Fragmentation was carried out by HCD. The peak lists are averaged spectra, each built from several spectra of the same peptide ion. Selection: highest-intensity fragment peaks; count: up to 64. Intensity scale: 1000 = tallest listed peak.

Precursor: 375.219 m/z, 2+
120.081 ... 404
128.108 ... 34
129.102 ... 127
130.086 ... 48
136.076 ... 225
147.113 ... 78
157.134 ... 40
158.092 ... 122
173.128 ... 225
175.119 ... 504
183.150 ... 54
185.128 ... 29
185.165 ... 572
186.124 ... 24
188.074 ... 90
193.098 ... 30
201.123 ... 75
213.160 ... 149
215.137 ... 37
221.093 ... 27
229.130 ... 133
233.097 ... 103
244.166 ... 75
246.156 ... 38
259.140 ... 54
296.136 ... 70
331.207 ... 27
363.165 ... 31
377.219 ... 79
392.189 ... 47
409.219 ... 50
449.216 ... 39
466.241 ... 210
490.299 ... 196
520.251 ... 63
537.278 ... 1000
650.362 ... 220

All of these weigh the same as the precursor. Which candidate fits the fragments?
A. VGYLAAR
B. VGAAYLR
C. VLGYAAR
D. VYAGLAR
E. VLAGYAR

Result: E, VLAGYAR.

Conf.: 0.99
Assignments:
mz,ion
175.119,y1
246.156,y2
409.219,y3
466.241,y4
537.278,y5
650.362,y6
213.160,b2
158.092,y1-NH3
229.130,y2-NH3
392.189,y3-NH3
449.216,y4-NH3
520.251,y5-NH3
185.165,a2
157.134,internal LA-CO
185.128,internal LA
193.098,internal GY-CO
221.093,internal GY
363.165,internal AGYA
136.076,immonium Y